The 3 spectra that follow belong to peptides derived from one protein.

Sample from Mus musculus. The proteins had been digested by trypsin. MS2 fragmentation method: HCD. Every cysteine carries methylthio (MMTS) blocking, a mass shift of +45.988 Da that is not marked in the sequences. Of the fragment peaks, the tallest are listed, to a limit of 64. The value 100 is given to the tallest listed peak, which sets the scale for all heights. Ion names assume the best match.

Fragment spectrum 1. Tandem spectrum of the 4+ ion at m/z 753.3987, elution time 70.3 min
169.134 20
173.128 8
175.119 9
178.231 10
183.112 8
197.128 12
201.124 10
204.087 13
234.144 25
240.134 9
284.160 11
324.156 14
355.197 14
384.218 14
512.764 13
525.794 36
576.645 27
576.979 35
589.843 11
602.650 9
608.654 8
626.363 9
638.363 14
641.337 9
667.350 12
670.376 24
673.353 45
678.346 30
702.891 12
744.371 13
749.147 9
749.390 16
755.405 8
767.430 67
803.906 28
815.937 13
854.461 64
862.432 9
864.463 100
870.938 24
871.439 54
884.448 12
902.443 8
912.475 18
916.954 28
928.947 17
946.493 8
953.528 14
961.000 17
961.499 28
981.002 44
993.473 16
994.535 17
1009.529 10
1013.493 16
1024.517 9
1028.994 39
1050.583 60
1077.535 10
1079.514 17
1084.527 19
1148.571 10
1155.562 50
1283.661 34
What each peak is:
y2 +SK: 234.144
y6: 670.376
y7 +P: 767.430
y7(2+): 384.218
y8 +S: 854.461
y9 +V: 953.528
y10 +P: 1050.583
y10(2+): 525.794
y11(2+) +K: 589.843
y13(2+) +PE: 702.891
y15(2+) +PE: 815.937
y16(2+) +P: 864.463
y16(3+): 576.645
y26(3+): 961.499
b5: 626.363
b6 +E: 755.405
b7 +E: 884.448
b8 +E: 1013.493
b9 +A: 1084.527
b10 +A: 1155.562
b11 +K: 1283.661
b14(2+) +PPE: 803.906
b16(2+) +PE: 916.954
b17(2+) +K: 981.002
b2-NH3: 240.134
p-NH3(4+): 749.147
int(PV-CO): 169.134
int(PV): 197.128
int(PVS): 284.160
int(PPE): 324.156
int(PEK): 355.197
int(PPEPEK): 678.346
y16(3+) iso1: 576.979
Proposed sequence: KQQQLEEEAAKPPEPEKPVSPPPIESK [0.99]

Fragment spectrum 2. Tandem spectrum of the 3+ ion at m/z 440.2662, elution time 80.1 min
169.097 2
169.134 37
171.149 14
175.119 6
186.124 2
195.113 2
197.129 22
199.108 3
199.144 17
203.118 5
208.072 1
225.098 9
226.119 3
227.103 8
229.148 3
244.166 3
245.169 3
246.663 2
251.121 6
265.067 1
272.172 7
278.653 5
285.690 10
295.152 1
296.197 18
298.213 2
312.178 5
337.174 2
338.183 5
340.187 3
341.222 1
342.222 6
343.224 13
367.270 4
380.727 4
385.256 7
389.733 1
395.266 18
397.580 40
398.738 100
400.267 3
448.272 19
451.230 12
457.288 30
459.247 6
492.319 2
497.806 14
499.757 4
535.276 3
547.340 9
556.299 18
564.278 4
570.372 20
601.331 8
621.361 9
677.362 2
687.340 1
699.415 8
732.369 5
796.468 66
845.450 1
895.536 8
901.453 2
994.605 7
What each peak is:
y1 +R: 175.119
y2 +P: 272.172
y3 +K: 400.267
y4 +G: 457.288
y4(2+): 229.148
y5 +L: 570.372
y5(2+): 285.690
y6 +E: 699.415
y7 +P: 796.468
y7(2+): 398.738
y8 +V: 895.536
y8(2+): 448.272
y9 +V: 994.605
y9(2+): 497.806
y10(2+) +V: 547.340
y11(3+) +P: 397.580
b3 +GAP: 226.119
y7-H2O(2+): 389.733
int(AP): 169.097
int(PV-CO): 169.134
int(VV-CO): 171.149
int(GK): 186.124
int(PV): 197.129
int(PE-CO): 199.108
int(VV): 199.144
int(PE): 227.103
int(PVV): 296.197
int(VVV): 298.213
int(PEL): 340.187
int(PVVV): 395.266
int(PVVVP): 492.319
int(PVVVPE): 621.361
Proposed sequence: GAPVVVPELGKPR [0.99]
Further peaks fit a co-eluting peptide: SHLPTHLDPAMPFHR (4+), giving b2 225.098, y2 312.178, b3 338.183, y3 459.247, y4 556.299, y5 687.340, b8 901.453

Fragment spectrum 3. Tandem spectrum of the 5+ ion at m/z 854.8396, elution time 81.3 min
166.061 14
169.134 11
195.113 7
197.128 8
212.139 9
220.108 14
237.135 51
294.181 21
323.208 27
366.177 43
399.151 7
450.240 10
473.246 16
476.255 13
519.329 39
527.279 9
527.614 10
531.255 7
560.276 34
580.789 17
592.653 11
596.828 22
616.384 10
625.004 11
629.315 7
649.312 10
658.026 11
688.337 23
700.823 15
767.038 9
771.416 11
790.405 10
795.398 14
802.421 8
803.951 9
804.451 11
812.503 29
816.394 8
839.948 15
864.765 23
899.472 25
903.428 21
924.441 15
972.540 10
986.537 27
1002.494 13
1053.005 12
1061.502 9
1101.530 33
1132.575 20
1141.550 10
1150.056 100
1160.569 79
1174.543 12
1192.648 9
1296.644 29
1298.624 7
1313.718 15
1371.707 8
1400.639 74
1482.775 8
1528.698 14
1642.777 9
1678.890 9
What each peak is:
y5: 473.246
y7 +QS: 688.337
y8 +Q: 816.394
y9 +S: 903.428
y10 +V: 1002.494
y12 +GD: 1174.543
y14 +PE: 1400.639
y14(2+): 700.823
y15 +Q: 1528.698
y20(2+): 1053.005
y21(2+) +P: 1101.530
y22(2+) +P: 1150.056
y22(3+): 767.038
y25(2+) +PPV: 1296.644
y25(3+): 864.765
b2 +VH: 237.135
b3 +E: 366.177
b9: 1061.502
b9(2+): 531.255
b10 +V: 1160.569
b10(2+): 580.789
b11(2+) +P: 629.315
b13 +PK: 1482.775
b14(3+) +P: 527.279
b15 +V: 1678.890
b15(2+): 839.948
b16(3+) +P: 592.653
b17(3+) +P: 625.004
b18(2+) +V: 986.537
b18(3+): 658.026
y22-NH3(2+): 1141.550
a10: 1132.575
int(VP-CO): 169.134
int(PP): 195.113
int(VP): 197.128
int(VPP): 294.181
int(PPK): 323.208
int(PEGD): 399.151
int(PPKPV): 519.329
int(PPKPVP): 616.384
b14(3+) iso1: 527.614
Proposed sequence: VHEPPREDTVPPKPVPPVPPPTQHLQPEGDVSQQSGGSPR [0.99]

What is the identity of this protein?
Nuclear receptor corepressor 2 (Ncor2, Q9WU42).